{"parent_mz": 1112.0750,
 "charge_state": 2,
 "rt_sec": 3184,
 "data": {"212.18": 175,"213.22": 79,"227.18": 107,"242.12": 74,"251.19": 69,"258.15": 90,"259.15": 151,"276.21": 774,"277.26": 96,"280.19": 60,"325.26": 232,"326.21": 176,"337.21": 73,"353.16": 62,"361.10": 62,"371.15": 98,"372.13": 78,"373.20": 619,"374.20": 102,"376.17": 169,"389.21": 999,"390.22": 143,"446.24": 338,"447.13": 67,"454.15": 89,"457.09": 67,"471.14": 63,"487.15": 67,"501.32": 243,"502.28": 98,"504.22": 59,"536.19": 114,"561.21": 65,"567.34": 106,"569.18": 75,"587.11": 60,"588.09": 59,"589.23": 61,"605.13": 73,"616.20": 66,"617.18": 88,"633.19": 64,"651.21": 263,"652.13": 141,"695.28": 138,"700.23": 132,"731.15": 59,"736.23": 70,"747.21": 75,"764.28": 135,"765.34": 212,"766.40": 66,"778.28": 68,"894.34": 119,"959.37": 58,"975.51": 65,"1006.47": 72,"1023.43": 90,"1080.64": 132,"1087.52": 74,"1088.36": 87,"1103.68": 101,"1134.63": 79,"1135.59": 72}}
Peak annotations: 258.15: b2-18 or y2-18, 259.15: b2-17 or y2-17, 276.21: y2 or b2, 361.10: a3, 371.15: b3-18, 373.20: y3, 374.20: y3 iso1, 389.21: b3, 390.22: b3 iso1, 501.32: y4, 502.28: y4 iso1, 536.19: b4, 633.19: b5-18, 651.21: b5, 652.13: b5 iso1, 736.23: a6, 764.28: b6, 765.34: y6, 766.40: y6 iso1, 1006.47: y8, 1134.63: y9
Assignment: M(ox)QLFDLPLDQLQTYKPEK
ID confidence: 99%
Theoretical neutral mass: 2222.1293 Da
Precursor error: +2.8 ppm
Explained intensity: 53%
Bond coverage: 9 of 17
Protein match: Cephalosporin-C deacetylase (cah, P94388)
Location: 1-18
Measured neutral mass: 2222.135 Da
Stretches of unproven order: M1-L3, P7-D9, L11-Q12, T13-Y14, P16-K18

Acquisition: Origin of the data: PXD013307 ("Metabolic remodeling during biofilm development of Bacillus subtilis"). Sampled organism(s): Bacillus subtilis subsp. subtilis NCIB 3610 = ATCC 6051 = DSM 10. Experimental condition: strain: NCIB 3610; material: pellicle biofilm cells; time: 32 h. Cleaved with trypsin. Spectra were acquired by HCD fragmentation. Fragment m/z values are accurate only to about 0.5.